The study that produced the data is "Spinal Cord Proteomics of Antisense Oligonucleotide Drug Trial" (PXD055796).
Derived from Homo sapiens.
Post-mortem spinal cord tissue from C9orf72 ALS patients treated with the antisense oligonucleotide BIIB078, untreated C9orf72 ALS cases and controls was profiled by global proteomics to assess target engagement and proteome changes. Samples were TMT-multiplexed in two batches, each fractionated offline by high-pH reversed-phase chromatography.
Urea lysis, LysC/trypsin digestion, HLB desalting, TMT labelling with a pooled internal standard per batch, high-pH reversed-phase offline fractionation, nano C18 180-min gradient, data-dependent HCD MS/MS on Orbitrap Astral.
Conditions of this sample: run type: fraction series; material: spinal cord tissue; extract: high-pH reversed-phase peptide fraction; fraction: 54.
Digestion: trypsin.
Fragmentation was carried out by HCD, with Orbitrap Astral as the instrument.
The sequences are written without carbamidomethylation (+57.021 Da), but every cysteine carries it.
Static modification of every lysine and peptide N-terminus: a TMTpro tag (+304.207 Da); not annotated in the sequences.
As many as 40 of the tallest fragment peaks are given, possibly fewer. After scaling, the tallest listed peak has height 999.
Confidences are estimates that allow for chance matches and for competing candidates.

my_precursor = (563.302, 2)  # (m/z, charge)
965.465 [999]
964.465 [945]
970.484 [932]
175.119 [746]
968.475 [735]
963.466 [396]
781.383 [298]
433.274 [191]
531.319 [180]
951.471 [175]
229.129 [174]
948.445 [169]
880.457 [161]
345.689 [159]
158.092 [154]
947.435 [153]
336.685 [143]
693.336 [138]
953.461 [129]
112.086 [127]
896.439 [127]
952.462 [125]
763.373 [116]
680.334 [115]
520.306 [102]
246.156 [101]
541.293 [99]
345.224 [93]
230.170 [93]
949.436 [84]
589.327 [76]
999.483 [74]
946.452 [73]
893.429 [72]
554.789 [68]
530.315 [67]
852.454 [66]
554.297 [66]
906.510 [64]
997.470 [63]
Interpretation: QSCTVAR
Probability correct: 99%
Molecular formula: C39[13C]7H81N13[15N]2O15S
Explained intensity: 31%
Bond coverage: 6 of 6
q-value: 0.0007
Protein: 55 kDa erythrocyte membrane protein (MPP1, Q00013)
Protein positions: 92-98
Protein's organism: Homo sapiens
Stretches of unproven order: none
Fragment annotation: 112.086 (imm R-NH3); 158.092 (y(1)-NH3); 175.119 (y(1)); 229.129 (y(2)-NH3); 246.156 (y(2)); 345.224 (y(3)); 433.274 (b(1)); 520.306 (b(2)); 554.297 (p-H2O++); 554.789 (p-NH3++); 680.334 (b(3)); 693.336 (y(6)); 763.373 (b(4)-H2O); 781.383 (b(4)); 852.454 (a(5)); 880.457 (b(5))